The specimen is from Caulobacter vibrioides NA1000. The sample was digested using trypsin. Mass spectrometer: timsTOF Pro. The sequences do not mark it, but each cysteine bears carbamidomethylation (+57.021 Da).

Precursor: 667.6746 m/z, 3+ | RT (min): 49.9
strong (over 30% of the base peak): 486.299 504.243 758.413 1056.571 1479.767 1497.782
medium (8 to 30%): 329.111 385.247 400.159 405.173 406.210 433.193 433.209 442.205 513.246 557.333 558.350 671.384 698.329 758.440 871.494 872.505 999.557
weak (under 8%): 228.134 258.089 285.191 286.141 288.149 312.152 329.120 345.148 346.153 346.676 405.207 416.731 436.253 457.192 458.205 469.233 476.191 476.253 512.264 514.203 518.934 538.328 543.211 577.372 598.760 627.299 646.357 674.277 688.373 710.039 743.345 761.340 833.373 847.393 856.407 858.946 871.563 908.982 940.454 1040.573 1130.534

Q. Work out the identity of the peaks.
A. 228.13 [LGG internal], 258.09 [PC internal], 286.14 [b3], 433.21 [b4], 436.25 [y8 2+], 476.25 [a5], 486.30 [y4], 504.24 [b5], 557.33 [y5], 671.38 [y6], 758.41 [y7], 761.34 [b7], 871.49 [y8], 872.51 [y8 13C], 999.56 [y10], 1056.57 [y11], 1130.53 [b12], 1479.77 [y15-H2O], 1497.78 [y15]

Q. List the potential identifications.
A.
- ADVFAPCALGGAISNATLPR	99%